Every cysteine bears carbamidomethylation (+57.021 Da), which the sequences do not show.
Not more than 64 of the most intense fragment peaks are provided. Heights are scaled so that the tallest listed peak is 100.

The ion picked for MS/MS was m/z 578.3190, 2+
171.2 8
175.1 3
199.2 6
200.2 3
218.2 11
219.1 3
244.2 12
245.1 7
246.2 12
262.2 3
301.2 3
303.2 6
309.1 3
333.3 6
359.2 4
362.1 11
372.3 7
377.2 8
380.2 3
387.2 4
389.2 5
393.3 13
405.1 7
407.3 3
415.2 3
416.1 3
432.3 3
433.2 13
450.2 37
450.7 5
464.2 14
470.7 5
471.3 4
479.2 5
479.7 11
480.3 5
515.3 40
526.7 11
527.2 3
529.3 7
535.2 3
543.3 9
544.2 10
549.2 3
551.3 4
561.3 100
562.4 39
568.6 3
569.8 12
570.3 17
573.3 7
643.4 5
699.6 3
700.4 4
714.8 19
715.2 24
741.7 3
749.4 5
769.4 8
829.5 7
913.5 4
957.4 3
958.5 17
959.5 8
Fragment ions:
  171.2 a2
  199.2 b2
  244.2 y2
  372.3 y3
  471.3 y4
  479.7 y9++
  957.4 y9
Candidate: VVEEGNGVKPK [fairly high, 90%]
Bond coverage: 4 of 10
From protein: peptidylprolyl isomerase (AB1Y20_007591, A0AB34IWH7)
Residues: 94-104
Order not fixed by the main ion series: E3-G7, P10-K11

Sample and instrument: Sample from Prymnesium parvum. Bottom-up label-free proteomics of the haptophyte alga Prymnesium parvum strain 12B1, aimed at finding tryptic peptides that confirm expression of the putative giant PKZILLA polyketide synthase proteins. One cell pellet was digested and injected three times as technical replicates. The sample: strain: 12B1; material: lyophilized cell pellet; extract: tryptic peptides (urea/SDS lysate). Proteolysis was carried out with trypsin. Recorded with CID fragmentation (instrument: Orbitrap Fusion). MS2 resolution: low (0.5 m/z tolerance).